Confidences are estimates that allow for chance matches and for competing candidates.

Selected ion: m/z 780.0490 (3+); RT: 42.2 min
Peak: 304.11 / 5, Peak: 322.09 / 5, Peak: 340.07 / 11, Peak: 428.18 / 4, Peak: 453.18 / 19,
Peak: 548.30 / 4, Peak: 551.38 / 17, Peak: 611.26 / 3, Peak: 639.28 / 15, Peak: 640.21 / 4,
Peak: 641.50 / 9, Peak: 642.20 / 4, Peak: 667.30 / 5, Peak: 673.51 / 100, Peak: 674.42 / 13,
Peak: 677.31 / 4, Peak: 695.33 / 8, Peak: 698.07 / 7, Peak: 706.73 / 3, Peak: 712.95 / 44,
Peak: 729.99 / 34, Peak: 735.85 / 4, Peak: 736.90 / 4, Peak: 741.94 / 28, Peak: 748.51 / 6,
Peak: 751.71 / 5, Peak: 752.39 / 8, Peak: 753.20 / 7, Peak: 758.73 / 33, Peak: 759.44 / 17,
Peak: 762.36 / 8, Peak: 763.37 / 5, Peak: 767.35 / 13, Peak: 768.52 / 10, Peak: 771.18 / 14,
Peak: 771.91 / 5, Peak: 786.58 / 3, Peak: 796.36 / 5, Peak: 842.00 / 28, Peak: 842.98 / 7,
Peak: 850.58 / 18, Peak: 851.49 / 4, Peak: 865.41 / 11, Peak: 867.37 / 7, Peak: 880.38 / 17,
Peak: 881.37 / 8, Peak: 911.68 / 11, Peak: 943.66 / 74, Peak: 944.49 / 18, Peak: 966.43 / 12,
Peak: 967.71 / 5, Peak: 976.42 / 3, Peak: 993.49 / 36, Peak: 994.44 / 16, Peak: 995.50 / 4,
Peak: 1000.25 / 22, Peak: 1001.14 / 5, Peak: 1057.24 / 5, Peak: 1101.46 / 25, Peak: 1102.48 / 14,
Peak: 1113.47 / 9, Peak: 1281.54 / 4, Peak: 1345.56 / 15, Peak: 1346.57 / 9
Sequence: DSHLWQLLPM[Oxidation]PHAEYEVTR
Confidence: high
Elemental formula: C105H156N28O31S; Monoisotopic mass: 2337.1212 Da; Error: +1.7 ppm; Explained intensity: 65%; Precursor neutral mass: 2337.125 Da
Fragment assignments:
  673.51 y11²⁺
  943.66 y15²⁺
  712.95 y17³⁺
  993.49 b8
  729.99 y12²⁺
  741.94 y18³⁺
  1101.46 y9
  1000.25 y16²⁺
  453.18 b4
  850.58 y14²⁺
  551.38 y9²⁺
  880.38 b7
  994.44 b8 isotope
  1345.56 y11
  639.28 b5
  1102.48 y9 isotope
  767.35 b6
  340.07 b3
  1346.57 y11 isotope
  881.37 b7 isotope
  867.37 y7
  322.09 b3-H2O
  667.30 y5
  796.36 y6
  771.91 b13²⁺
  640.21 b5 isotope
  976.42 b8-NH3
  786.58 y13²⁺

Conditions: Sample details: run type: standard; material: synthetic tryptic peptide pool. How were the spectra acquired? On Orbitrap Fusion ETD, using CID. Fragment masses are of low resolution, good to about 0.5 m/z. The peptides are synthetic standards.